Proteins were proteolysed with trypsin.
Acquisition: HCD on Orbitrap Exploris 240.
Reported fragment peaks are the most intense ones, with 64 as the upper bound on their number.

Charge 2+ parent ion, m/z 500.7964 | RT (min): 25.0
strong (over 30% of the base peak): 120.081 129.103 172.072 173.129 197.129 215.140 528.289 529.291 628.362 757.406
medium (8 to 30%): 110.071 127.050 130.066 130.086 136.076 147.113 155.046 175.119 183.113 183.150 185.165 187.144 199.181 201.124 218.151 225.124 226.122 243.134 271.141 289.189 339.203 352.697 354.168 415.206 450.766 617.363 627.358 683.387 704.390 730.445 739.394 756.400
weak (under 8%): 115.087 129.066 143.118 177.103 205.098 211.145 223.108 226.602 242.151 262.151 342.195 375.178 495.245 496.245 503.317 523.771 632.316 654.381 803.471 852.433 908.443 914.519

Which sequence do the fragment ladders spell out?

For the precursor at m/z 500.7964 in charge state 2+, the neutral mass is 999.578 Da.

From the C-terminus, the y series, with water plus one proton (19.018) as its origin:
y1 147.113: +128.095 = K
y2 218.151: +71.038 = A
y3 289.189: +71.038 = A
y5 503.317: +214.128 = tentatively L/I + T, order unknown
y6 617.363: +114.046 = N
y7 730.445: +113.082 = L/I
The gap from the last y ion to the whole peptide (MH+) is 270.14, which corresponds to tentatively N + R, order unknown

We read the b series from the N-terminus, starting from a proton (1.007):
b2 172.072: +171.065 = tentatively G + N, order unknown
b3 271.141: +99.069 = V

Sequence with mass gaps: [171.065 Da]VLN[214.128 Da]AAK. L = Leu or Ile.

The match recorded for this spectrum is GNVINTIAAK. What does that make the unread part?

171.065 = GN (calculated 171.064)
214.128 = TI (calculated 214.132)
Peptide mass: 999.571 Da (calculated).

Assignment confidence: high
Explained peaks: 129.103 y1-H2O; 172.072 b2; 147.113 y1; 617.363 y6; 730.445 y7; 201.124 y2-NH3; 130.086 y1-NH3; 271.141 b3; 155.046 b2-NH3; 218.151 y2; 289.189 y3; 503.317 y5